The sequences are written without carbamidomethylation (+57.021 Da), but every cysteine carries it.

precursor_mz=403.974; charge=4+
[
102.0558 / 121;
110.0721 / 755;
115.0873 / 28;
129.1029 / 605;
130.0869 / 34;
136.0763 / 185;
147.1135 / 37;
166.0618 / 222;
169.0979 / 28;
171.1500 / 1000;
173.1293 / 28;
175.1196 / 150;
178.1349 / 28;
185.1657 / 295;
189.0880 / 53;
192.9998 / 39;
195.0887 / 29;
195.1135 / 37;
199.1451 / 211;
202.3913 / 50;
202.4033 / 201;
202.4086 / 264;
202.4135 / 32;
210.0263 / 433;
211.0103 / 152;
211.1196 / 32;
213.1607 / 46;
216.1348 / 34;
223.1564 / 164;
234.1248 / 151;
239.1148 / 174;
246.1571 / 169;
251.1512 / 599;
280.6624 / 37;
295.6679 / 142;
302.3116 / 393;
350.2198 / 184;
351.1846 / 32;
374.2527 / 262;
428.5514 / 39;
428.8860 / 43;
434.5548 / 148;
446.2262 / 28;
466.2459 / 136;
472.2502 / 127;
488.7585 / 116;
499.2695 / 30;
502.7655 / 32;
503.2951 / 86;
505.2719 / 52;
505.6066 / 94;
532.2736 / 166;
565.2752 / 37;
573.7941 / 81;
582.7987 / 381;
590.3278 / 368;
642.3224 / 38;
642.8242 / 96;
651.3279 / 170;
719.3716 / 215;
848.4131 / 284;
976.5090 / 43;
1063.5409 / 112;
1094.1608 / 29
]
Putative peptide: VVLHTSKEESEKAR
P(correct): 99%
Other possibilities: none
Molecular formula: C68H117N21O24
Matched intensity: 67%
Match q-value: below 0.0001
Precursor neutral mass: 1611.867 Da
Order not shown by the fragments: none
Peaks accounted for:
[
102.0558 / 121 immonium E;
110.0721 / 755 immonium H;
115.0873 / 28 unknown;
129.1029 / 605 unknown;
130.0869 / 34 unknown;
136.0763 / 185 unknown;
147.1135 / 37 unknown;
166.0618 / 222 unknown;
169.0979 / 28 unknown;
171.1500 / 1000 a2;
173.1293 / 28 unknown;
175.1196 / 150 y1;
178.1349 / 28 unknown;
185.1657 / 295 VL-CO internal;
189.0880 / 53 TS internal;
192.9998 / 39 unknown;
195.0887 / 29 unknown;
195.1135 / 37 unknown;
199.1451 / 211 b2;
202.3913 / 50 unknown;
202.4033 / 201 unknown;
202.4086 / 264 unknown;
202.4135 / 32 unknown;
210.0263 / 433 unknown;
211.0103 / 152 unknown;
211.1196 / 32 HT-CO internal;
213.1607 / 46 VL internal;
216.1348 / 34 SK internal;
223.1564 / 164 LH-CO internal;
234.1248 / 151 unknown;
239.1148 / 174 HT internal;
246.1571 / 169 y2;
251.1512 / 599 LH internal;
280.6624 / 37 unknown;
295.6679 / 142 y5^2;
302.3116 / 393 unknown;
350.2198 / 184 VLH internal;
351.1846 / 32 y6-H2O^2;
374.2527 / 262 y3;
428.5514 / 39 unknown;
428.8860 / 43 unknown;
434.5548 / 148 y11^3;
446.2262 / 28 TSKE internal;
466.2459 / 136 unknown;
472.2502 / 127 y12^3;
488.7585 / 116 y8^2;
499.2695 / 30 unknown;
502.7655 / 32 unknown;
503.2951 / 86 y4;
505.2719 / 52 y13^3;
505.6066 / 94 y13^3 isotope;
532.2736 / 166 y9^2;
565.2752 / 37 unknown;
573.7941 / 81 y10-H2O^2;
582.7987 / 381 y10^2;
590.3278 / 368 y5;
642.3224 / 38 y11-H2O^2;
642.8242 / 96 unknown;
651.3279 / 170 y11^2;
719.3716 / 215 y6;
848.4131 / 284 y7;
976.5090 / 43 y8;
1063.5409 / 112 y9;
1094.1608 / 29 unknown
]

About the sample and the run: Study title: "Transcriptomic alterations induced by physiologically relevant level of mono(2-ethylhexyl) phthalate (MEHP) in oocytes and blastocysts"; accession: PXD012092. The sample is from Bos taurus. Experimental condition: material: in vitro matured oocytes (pool of 200). The sample was digested using trypsin. The instrument used was Q Exactive.